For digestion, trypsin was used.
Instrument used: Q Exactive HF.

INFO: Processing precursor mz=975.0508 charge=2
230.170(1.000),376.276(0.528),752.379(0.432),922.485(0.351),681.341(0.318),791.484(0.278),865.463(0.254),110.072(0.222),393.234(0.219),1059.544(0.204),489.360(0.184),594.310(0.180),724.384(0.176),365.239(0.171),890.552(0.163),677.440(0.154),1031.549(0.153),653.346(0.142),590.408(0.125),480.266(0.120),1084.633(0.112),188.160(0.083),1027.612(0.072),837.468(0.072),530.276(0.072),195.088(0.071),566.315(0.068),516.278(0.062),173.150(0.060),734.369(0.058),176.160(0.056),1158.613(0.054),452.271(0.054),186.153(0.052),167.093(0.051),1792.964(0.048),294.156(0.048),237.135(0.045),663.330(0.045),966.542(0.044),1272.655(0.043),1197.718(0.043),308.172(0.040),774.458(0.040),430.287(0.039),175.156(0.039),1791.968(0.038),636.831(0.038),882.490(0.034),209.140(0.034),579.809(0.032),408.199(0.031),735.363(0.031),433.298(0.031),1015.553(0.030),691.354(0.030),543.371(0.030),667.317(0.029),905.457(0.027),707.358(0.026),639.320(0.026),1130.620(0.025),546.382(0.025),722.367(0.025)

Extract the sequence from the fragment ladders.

Neutral mass 1948.087 Da (precursor m/z 975.0508, 2+).

y series from the C-terminal end, starting value H2O + H+ (19.018):
y1 376.276: +357.258 = K(+229.16)
y2 489.360: +113.084 = L/I
y3 590.408: +101.048 = T
y4 677.440: +87.032 = S
y5 791.484: +114.044 = N
y6 890.552: +99.068 = V
y7 1027.612: +137.060 = H
y8 1084.633: +57.021 = G
y9 1197.718: +113.085 = L/I
Mass difference, last y ion to MH+: 751.38 = a stretch of undetermined residues

Beginning at a proton (1.007), read the b ions from the N-terminus:
b1 393.234: +392.227 = Y with the terminal +229.16
b2 480.266: +87.032 = S
b3 594.310: +114.044 = N
b4 681.341: +87.031 = S
b5 752.379: +71.038 = A
b6 865.463: +113.084 = L/I
b7 922.485: +57.022 = G
b8 1059.544: +137.059 = H
b9 1158.613: +99.069 = V
b10 1272.655: +114.042 = N

The peptide [+229.1629]-YSNSALGHVNSTIK[+229.1629] is the match, with a theoretical mass of 1948.078 Da. Caveat: nothing in these steps tells L from I.

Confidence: confident
Matched peaks:
imm H	110.07
int GH-CO	167.09
int GH	195.09
int HV-CO	209.14
intact tag	230.17
int HV	237.14
int GHV	294.16
int LGH	308.17
a1	365.24
y1	376.28
b1	393.23
int GHVN	408.20
a2	452.27
b2	480.27
y2	489.36
b8 2+	530.28
a3	566.32
b9 2+	579.81
y3	590.41
b3	594.31
b10 2+	636.83
a4	653.35
b4-H2O	663.33
y4	677.44
b4	681.34
a5	724.38
b5-H2O	734.37
b5	752.38
y5-NH3	774.46
y5	791.48
a6	837.47
b6	865.46
y6	890.55
b7-NH3	905.46
b7	922.49
precursor-NH3 2+	966.54
y7	1027.61
a8	1031.55
b8	1059.54
y8	1084.63
a9	1130.62
b9	1158.61
y9	1197.72
b10	1272.66